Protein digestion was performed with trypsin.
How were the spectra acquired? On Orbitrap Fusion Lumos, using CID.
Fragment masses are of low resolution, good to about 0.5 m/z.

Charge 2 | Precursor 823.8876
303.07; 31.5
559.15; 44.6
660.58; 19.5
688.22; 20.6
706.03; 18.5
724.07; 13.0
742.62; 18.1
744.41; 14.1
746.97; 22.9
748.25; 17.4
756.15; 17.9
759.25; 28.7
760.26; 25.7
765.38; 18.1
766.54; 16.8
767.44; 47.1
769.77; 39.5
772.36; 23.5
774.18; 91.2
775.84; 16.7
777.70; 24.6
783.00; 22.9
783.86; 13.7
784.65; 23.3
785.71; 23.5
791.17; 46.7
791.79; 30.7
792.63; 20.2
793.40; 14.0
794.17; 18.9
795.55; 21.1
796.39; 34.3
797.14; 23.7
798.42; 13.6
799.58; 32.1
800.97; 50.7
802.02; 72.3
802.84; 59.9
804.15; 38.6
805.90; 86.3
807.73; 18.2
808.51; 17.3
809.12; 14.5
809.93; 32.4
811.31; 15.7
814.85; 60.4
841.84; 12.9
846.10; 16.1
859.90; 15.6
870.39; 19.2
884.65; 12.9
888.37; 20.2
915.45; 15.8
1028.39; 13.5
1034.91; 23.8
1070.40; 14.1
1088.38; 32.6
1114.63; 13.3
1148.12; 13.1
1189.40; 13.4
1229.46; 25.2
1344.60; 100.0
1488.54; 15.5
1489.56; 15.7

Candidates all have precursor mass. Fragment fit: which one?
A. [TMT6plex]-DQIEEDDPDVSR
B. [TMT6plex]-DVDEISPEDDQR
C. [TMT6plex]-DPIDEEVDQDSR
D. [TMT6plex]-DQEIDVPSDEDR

Choice B, [TMT6plex]-DVDEISPEDDQR. Count of matched b and y ions: 1 for A, 11 for B, 1 for C and 0 for D.

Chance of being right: 99%
What each peak is: 303.07 = y2 | 559.15 = b3 | 688.22 = b4 | 759.25 = y6 | 814.85 = precursor-H2O++ | 870.39 = b6-H2O | 888.37 = b6 | 1070.40 = y9-H2O | 1088.38 = y9 | 1229.46 = b9 | 1344.60 = b10